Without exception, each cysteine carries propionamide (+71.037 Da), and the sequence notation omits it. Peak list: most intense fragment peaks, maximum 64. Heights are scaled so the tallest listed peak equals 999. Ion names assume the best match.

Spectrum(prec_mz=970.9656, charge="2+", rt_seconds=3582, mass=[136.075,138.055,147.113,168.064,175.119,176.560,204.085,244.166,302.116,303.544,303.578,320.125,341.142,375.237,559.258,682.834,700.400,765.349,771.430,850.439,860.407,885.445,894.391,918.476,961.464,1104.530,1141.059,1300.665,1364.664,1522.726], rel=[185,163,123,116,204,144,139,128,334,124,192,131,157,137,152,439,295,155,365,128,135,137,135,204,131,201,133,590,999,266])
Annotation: 175.119 (y1); 375.237 (y3); 700.400 (y6); 771.430 (y7); 918.476 (y8); 1104.530 (y9); 1364.664 (y11); 682.834 (y11++); 1522.726 (y13); 320.125 (b3); 1300.665 (y11-CH4SO); 302.116 (b3-H2O); 559.258 (b6-H2O); 136.075 (immonium Y)
Putative IDs: {"STMVGTPYWM(+15.99)APEVVTR": 0.99}
Modifications: oxidation on M10 | Chemical formula: C86H133N21O26S2 | Calculated mass: 1939.9172 Da | Error: -0.3 ppm | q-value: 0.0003 | Order not shown by the fragments: S1-M3, G5-T6, P7-Y8, P12-V14, V15-T16

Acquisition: The sample originates from Bos taurus. The sample: strain: German Holstein; material: kidney cortex and medulla; medium: total mixed ration, 15% crude protein. Proteolysis: trypsin. The instrument used was Q Exactive HF.